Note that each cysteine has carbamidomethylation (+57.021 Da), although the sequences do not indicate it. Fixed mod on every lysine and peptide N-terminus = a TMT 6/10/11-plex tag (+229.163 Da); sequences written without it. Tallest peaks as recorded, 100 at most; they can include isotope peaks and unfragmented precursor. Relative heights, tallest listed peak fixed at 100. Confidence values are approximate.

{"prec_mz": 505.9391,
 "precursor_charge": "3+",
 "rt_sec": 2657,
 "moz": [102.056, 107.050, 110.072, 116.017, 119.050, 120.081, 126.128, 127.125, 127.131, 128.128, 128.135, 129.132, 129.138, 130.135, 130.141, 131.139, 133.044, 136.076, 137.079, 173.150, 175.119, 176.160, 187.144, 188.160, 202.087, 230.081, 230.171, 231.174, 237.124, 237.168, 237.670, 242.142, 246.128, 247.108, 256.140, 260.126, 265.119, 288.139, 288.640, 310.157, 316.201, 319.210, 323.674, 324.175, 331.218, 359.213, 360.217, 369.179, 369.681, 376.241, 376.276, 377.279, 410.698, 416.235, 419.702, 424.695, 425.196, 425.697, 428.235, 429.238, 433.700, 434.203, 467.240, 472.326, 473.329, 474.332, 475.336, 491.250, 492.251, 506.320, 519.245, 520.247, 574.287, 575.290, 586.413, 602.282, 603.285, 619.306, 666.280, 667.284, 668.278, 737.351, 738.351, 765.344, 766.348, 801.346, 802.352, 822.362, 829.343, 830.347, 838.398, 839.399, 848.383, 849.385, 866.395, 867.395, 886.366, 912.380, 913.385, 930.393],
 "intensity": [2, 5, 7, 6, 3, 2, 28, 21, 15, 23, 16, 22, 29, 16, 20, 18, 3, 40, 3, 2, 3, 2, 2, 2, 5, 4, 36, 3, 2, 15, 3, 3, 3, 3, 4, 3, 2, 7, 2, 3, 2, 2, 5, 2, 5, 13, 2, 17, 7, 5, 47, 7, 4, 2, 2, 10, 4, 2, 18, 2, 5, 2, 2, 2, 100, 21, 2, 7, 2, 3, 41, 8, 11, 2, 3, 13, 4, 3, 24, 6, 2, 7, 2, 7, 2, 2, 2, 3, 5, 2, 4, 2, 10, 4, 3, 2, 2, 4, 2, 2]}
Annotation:
imm E: 102.06
reporter: 126.13
reporter: 127.13
reporter: 127.13
reporter: 128.13
reporter: 128.14
reporter: 129.13
reporter: 129.14
reporter: 130.14
reporter: 130.14
reporter: 131.14
imm C(cam): 133.04
imm Y: 136.08
imm Y 13C: 137.08
intact tag: 230.17
intact tag 13C: 231.17
internal YT-28: 237.12
y2(2+): 237.17
y2(2+) 13C: 237.67
internal YT-18: 247.11
internal YT: 265.12
a1: 331.22
b1: 359.21
b1 13C: 360.22
y1: 376.28
y1 13C: 377.28
y2: 473.33
y2 13C: 474.33
y2 13C2: 475.34
a2: 491.25
a2 13C: 492.25
b2: 519.25
b2 13C: 520.25
y3: 586.41
b3-64: 602.28
b3-64 13C: 603.29
b3: 666.28
b3 13C: 667.28
b4-64: 765.34
b4-64 13C: 766.35
a4: 801.35
a4 13C: 802.35
b4: 829.34
b4 13C: 830.35
b5-64: 866.40
b5-64 13C: 867.40
b5-18: 912.38
b5-18 13C: 913.39
b5: 930.39
Possible sequences: {"ECM(ox)YTIPK": 0.99}
Modified residues: oxidation on M3
Elemental formula: C61[13C]8H112N12[15N]2O19S2
Calculated monoisotopic mass: 1514.7879 Da
Explained intensity: 75%
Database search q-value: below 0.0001
Organism: Mus musculus

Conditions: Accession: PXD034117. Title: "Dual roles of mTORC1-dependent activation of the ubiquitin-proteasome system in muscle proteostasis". The sample was obtained from Mus musculus. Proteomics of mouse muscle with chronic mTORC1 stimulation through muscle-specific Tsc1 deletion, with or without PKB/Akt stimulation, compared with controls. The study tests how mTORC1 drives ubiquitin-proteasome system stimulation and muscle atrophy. Sample conditions: material: skeletal muscle. The digestion used trypsin. Mass spectrometer used: Q Exactive HF.